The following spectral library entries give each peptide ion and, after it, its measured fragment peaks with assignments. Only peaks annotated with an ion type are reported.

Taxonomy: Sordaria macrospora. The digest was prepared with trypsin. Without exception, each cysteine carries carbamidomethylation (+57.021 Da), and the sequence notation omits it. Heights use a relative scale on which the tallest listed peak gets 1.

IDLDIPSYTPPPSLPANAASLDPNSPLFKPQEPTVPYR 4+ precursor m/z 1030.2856
283.14	0.08 [int. PAN]
299.14	0.03 [int. PNS]
342.20	0.06 [b3]
344.14	0.15 [int. DLD]
348.15	0.03 [int. PSY]
354.18	0.05 [int. PANA]
425.21	0.03 [int. PANAA]
429.23	0.04 [a4]
435.23	0.13 [y3]
439.22	0.03 [b4-18]
449.20	0.13 [int. PSYT]
457.23	0.47 [b4]
492.28	0.13 [y12^3]
542.32	0.08 [a5]
570.31	0.15 [b5]
732.40	0.17 [y6]
917.47	0.04 [b8]
993.00	0.05 [y17^2]
1000.50	0.04 [b9-18]
1018.51	0.14 [b9]
1086.56	0.67 [y9]
1128.58	0.04 [y20^2]
1214.65	0.15 [y10]
1305.16	0.03 [y24^2]
1361.70	0.03 [y11]
1571.85	0.15 [y13]
1658.87	0.03 [y14]
1852.96	0.05 [y16-17]
1870.00	1.00 [y16]
2098.08	0.10 [y18]
2185.14	0.23 [y19]
2441.22	0.07 [y22]
2609.34	0.18 [y24]
2906.47	0.10 [y27]
3003.54	0.09 [y28]
3100.57	0.08 [y29]
Est. probability: 99%

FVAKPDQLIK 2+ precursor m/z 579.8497
84.08	0.11 [K-17 immonium]
86.10	0.64 [L/I immonium]
120.08	0.43 [F immonium]
129.10	0.74 [y1-18]
130.09	0.13 [y1-17]
147.11	0.29 [y1]
200.14	0.36 [int. AK]
213.09	0.01 [int. PD]
219.15	0.82 [a2]
247.14	0.40 [b2]
260.20	0.12 [y2]
299.21	0.01 [int. VAK]
318.18	0.07 [b3]
341.14	0.09 [int. PDQ]
421.26	0.03 [y7^2]
454.23	0.25 [int. PDQL]
456.78	0.02 [y8^2]
483.33	0.03 [y4-18]
484.31	0.03 [y4-17]
501.34	0.14 [y4]
506.31	0.06 [y9^2]
567.32	0.10 [int. PDQLI]
658.35	0.02 [b6]
695.42	0.07 [y6-18]
713.42	1.00 [y6]
786.41	0.13 [b7]
841.52	0.12 [y7]
899.50	0.14 [b8]
912.55	0.45 [y8]
1011.62	0.03 [y9]
1012.58	0.05 [b9]
Est. probability: 99%

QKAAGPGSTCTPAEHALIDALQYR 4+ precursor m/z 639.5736
209.10	0.04 [int. HA]
212.10	0.04 [int. GPG]
234.09	0.07 [int. TC-28]
239.15	0.08 [b2-18]
240.13	0.12 [b2-17]
262.09	0.05 [int. TC]
267.11	0.04 [int. EH]
283.14	0.04 [int. AGPG]
297.16	0.06 [b7-17^2]
298.14	0.11 [int. PAE]
328.20	0.04 [b3]
338.18	0.12 [y2]
390.70	0.04 [b9-18^2]
435.20	0.14 [int. PAEH]
438.24	0.05 [b5-18]
439.23	0.12 [b5-17]
466.24	0.26 [y3]
506.23	0.22 [int. PAEHA]
579.32	0.25 [y4]
592.32	0.09 [b7-18]
593.31	0.12 [b7-17]
619.32	0.16 [int. PAEHAL]
650.36	0.64 [y5]
679.35	0.04 [b8-18]
680.34	0.11 [b8-17]
765.39	0.94 [y6]
780.39	0.04 [b9-18]
878.48	0.54 [y7]
929.96	0.04 [y16^2]
991.55	0.69 [y8]
1062.59	0.74 [y9]
1199.65	0.65 [y10]
1328.69	0.05 [y11]
1399.73	0.04 [y12]
1496.79	1.00 [y13]
1597.82	0.32 [y14]
Est. probability: 99%

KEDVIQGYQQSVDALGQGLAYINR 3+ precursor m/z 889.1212
186.09	0.03 [int. QG]
240.14	0.02 [b2-18]
242.15	0.03 [int. IQ]
243.11	0.02 [int. GQG]
257.12	0.02 [int. QQ]
289.16	0.09 [y2]
292.13	0.02 [int. YQ]
300.15	0.02 [int. DAL]
302.14	0.03 [int. SVD]
349.15	0.02 [int. QGY]
402.24	0.13 [y3]
472.24	0.09 [b4]
477.21	0.05 [int. QGYQ]
557.33	0.04 [a5]
565.31	0.22 [y4]
585.32	0.15 [b5]
630.30	0.05 [b11-17^2]
636.35	0.31 [y5]
713.38	0.13 [b6]
749.43	0.14 [y6]
770.40	0.06 [b7]
781.37	0.02 [b14^2]
806.45	0.52 [y7]
917.48	0.04 [y8-17]
933.46	0.11 [b8]
934.50	0.27 [y8]
974.51	0.07 [y9-17]
991.53	1.00 [y9]
1061.52	0.12 [b9]
1104.62	0.22 [y10]
1175.64	0.09 [y11]
1189.57	0.07 [b10]
1276.60	0.02 [b11]
1290.69	0.25 [y12]
1389.73	0.02 [y13]
1390.72	0.02 [y13 13C]
1476.78	0.02 [y14]
1561.73	0.04 [b14]
Est. probability: 99%